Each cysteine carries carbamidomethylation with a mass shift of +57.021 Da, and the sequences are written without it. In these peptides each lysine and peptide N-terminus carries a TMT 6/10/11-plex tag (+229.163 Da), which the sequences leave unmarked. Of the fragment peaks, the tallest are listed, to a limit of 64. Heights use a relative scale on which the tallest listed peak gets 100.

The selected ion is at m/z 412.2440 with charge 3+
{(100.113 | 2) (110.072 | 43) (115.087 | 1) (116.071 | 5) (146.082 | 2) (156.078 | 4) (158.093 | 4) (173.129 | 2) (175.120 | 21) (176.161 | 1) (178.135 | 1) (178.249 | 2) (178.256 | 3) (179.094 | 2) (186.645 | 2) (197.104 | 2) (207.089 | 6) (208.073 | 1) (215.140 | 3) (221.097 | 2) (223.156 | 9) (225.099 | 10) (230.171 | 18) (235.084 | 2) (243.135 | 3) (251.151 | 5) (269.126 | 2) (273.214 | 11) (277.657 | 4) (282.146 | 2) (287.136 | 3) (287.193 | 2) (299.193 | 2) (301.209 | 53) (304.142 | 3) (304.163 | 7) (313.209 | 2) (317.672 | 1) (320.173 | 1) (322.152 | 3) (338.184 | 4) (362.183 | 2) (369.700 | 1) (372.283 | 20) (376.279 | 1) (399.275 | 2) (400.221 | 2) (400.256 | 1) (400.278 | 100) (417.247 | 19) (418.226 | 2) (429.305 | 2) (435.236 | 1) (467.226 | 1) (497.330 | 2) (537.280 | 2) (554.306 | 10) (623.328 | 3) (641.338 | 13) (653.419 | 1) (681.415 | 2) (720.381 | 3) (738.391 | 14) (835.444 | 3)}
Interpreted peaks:
175.120 → y1 +R
304.163 → y2 +E
417.247 → y3 +I
554.306 → y4 +H
277.657 → y4(2+)
641.338 → y5 +S
738.391 → y6 +P
369.700 → y6(2+)
835.444 → y7 +P
418.226 → y7(2+)
301.209 → b1 +A
400.278 → b2 +V
497.330 → b3 +P
681.415 → b5 +PS
158.093 → y1-17
287.136 → y2-17
400.221 → y3-17
537.280 → y4-17
623.328 → y5-18
720.381 → y6-18
273.214 → a1
372.283 → a2
653.419 → a5
197.104 → internal SH-28
207.089 → internal SH-18
215.140 → internal IE-28
223.156 → internal HI-28
225.099 → internal SH
243.135 → internal IE
251.151 → internal HI
282.146 → internal PPS
304.142 → internal PSH-18
320.173 → internal SHI-18
322.152 → internal PSH
338.184 → internal SHI
435.236 → internal PSHI
467.226 → internal SHIE
110.072 → immonium H
230.171 → whole tag
Potential peptides:
1. AVPPSHIER - 99%
Mods: only the fixed ones | Intensity explained: 89% | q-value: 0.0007 | Protein: Polysulphide reductase NrfD (Dhaf_4619, B8FXL9) | Position in protein: 404-412 | Measured neutral mass: 1233.710 Da

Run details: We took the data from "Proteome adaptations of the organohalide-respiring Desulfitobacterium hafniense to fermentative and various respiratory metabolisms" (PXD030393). Derived from Desulfitobacterium hafniense DCB-2. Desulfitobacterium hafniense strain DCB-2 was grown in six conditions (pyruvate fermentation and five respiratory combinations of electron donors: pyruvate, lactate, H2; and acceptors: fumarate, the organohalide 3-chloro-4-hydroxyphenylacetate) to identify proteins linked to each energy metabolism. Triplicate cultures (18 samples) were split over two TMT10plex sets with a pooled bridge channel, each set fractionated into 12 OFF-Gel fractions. Recorded for this sample: strain: DCB-2; material: cells; extract: OFF-Gel peptide fraction; fraction: 10. The protease used was trypsin. Run on Orbitrap Fusion Lumos, fragmented with HCD.